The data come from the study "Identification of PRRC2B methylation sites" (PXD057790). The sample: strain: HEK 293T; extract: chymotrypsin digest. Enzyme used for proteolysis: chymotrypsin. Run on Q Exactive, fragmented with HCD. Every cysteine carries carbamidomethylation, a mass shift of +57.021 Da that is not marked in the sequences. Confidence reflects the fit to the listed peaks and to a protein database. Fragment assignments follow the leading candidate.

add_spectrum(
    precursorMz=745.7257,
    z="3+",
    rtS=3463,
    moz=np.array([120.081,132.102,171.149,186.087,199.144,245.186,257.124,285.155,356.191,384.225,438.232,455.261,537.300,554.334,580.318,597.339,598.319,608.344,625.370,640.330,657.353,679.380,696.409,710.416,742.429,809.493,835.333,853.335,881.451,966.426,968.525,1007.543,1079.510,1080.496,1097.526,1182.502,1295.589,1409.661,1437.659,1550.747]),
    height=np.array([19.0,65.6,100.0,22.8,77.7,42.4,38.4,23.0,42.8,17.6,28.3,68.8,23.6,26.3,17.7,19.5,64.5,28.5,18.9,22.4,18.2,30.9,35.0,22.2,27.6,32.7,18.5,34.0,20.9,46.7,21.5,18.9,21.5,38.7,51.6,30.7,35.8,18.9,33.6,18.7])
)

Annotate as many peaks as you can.
132.102 y1, 245.186 y2, 657.353 y6, 881.451 y8, 1097.526 y10, 199.144 b2, 384.225 b4, 455.261 b5, 554.334 b6, 625.370 b7, 696.409 b8, 809.493 b9, 640.330 y6-NH3, 1079.510 y10-H2O, 1080.496 y10-NH3, 1409.661 y13-NH3, 438.232 b5-NH3, 537.300 b6-NH3, 608.344 b7-NH3, 679.380 b8-NH3, 1007.543 b11-H2O, 171.149 a2, 186.087 internal AN, 257.124 internal ANA, 285.155 internal VAN, 356.191 internal VANA

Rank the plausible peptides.
VVANAVAALSEISESHPNSNLL - confident

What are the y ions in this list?
y1, y2, y6, y8 and y10.